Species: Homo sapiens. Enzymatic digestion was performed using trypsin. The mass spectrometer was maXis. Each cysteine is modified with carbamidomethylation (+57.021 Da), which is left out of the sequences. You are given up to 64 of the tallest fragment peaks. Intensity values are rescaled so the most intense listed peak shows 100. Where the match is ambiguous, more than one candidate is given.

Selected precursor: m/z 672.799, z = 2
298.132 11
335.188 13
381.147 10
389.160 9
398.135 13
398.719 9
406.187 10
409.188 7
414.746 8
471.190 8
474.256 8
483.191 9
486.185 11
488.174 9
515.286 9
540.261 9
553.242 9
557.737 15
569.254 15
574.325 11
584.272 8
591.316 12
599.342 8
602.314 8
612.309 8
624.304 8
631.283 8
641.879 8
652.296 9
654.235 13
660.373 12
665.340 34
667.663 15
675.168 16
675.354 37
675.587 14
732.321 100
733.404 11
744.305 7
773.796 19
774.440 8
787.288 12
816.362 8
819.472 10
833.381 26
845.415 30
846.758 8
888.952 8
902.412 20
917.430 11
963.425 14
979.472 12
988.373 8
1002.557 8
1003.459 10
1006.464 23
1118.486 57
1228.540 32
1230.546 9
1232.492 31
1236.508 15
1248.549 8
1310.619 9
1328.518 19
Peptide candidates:
* PEDTAVYYCAR, probability 0.99
Formula: C58H85N15O20S; Intensity explained: 23%; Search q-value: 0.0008; Observed mass: 1343.583 Da; Order taken from the database: P1-E2, A5-V6, C9-R11
Fragment ions: 389.16: y3-NH3, 406.19: y3, 569.25: y4, 732.32: y5, 902.41: y7, 1003.46: y8, 1118.49: y9